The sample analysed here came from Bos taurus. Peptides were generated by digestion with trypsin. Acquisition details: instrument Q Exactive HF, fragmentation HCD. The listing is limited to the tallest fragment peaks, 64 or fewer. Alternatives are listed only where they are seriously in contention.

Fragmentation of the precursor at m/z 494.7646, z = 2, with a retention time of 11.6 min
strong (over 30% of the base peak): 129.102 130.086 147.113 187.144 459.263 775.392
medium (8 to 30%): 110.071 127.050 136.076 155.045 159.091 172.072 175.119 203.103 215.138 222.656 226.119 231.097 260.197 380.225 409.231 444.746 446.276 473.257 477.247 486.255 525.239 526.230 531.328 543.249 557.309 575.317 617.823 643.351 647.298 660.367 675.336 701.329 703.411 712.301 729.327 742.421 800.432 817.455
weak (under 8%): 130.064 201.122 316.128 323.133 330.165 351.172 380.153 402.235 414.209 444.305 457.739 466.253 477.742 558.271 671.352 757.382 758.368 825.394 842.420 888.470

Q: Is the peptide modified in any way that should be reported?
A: No, nothing to report.

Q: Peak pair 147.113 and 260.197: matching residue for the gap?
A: The gap is 113.084, which matches leucine or isoleucine (L/I), residue mass 113.084.

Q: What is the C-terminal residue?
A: Lysine, i.e. K.

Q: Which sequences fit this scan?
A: GNNKEWIK (confidence 99%)

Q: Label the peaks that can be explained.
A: 129.102 = y1-H2O; 130.086 = y1-NH3; 147.113 = y1; 155.045 = b2-NH3; 159.091 = imm W; 172.072 = b2; 260.197 = y2; 409.231 = y6 2+; 414.209 = b4; 446.276 = y3; 457.739 = y7-NH3 2+; 466.253 = y7 2+; 486.255 = parent-NH3 2+; 525.239 = b5-H2O; 526.230 = b5-NH3; 543.249 = b5; 557.309 = y4-H2O; 575.317 = y4; 703.411 = y5; 712.301 = b6-NH3; 729.327 = b6; 800.432 = y6-NH3; 817.455 = y6; 825.394 = b7-NH3; 842.420 = b7

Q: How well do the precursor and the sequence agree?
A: Computed m/z 494.7642, giving +0.9 ppm error.

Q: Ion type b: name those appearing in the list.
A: b2, b4, b5, b6 and b7.